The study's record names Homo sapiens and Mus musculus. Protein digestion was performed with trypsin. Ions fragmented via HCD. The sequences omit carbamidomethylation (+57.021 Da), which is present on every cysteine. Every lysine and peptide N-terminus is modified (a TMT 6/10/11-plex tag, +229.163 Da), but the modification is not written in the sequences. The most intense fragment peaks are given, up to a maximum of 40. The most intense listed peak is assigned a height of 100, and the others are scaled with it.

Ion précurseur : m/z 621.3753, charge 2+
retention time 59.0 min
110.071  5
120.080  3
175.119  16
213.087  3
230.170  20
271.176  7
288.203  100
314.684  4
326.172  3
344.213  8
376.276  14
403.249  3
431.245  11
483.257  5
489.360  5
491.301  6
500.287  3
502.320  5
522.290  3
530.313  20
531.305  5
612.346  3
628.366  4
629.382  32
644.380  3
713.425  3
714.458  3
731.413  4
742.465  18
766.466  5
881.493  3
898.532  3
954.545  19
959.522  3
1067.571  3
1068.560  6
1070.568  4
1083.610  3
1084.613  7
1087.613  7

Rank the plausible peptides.
  NSVVIPDLR: 99%

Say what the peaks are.
m/z 175.119: y1+
m/z 213.087: int(PD)
m/z 230.170: intact tag
m/z 271.176: y2-NH3+
m/z 288.203: y2+
m/z 326.172: int(IPD)
m/z 344.213: b1+
m/z 403.249: a2+
m/z 431.245: b2+
m/z 483.257: y4-NH3+
m/z 500.287: y4+
m/z 502.320: a3+
m/z 530.313: b3+
m/z 629.382: b4+
m/z 742.465: b5+
m/z 898.532: y8+
m/z 954.545: b7+

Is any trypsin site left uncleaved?
No.